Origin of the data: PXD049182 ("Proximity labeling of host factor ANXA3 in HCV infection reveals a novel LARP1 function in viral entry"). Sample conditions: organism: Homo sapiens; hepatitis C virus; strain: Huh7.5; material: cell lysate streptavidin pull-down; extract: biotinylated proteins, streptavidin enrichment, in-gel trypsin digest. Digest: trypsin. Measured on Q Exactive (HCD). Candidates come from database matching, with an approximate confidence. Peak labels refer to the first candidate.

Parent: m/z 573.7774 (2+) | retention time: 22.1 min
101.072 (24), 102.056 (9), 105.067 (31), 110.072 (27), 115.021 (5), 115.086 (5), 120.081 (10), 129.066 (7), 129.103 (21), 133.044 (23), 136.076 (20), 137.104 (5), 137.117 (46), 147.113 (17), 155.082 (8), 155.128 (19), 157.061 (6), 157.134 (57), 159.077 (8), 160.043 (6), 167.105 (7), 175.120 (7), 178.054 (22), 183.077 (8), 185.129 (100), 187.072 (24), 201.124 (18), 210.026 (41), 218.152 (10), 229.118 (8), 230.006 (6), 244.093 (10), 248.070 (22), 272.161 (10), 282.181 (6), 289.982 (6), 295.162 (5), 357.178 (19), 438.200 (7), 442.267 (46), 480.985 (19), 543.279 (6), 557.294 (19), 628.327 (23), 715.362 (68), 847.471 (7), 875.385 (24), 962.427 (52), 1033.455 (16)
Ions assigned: imm. C(cam) 133.04, a2 157.13, int. AS 159.08, b2 185.13, int. AD 187.07, int. TV 201.12, int. ADG 244.09, int. SC[Carbamidomethyl] 248.07, b3 272.16, y8²⁺ 438.20, y4 442.27, y5 557.29, y6 628.33, y7 715.36, y8 875.39, b10 962.43, y10 1033.46
Peptide call: LASC[Carbamidomethyl]SADGTVR[Label:13C(6)15N(4)]
Estimated confidence: 99%
Could also be: none close
Formula: C38[13C]6H77N11[15N]4O18S; Bond coverage: 8 of 10; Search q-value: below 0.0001; Protein: Striatin-4 (STRN4, Q9NRL3); Protein positions: 559-569; Observed mass: 1145.540 Da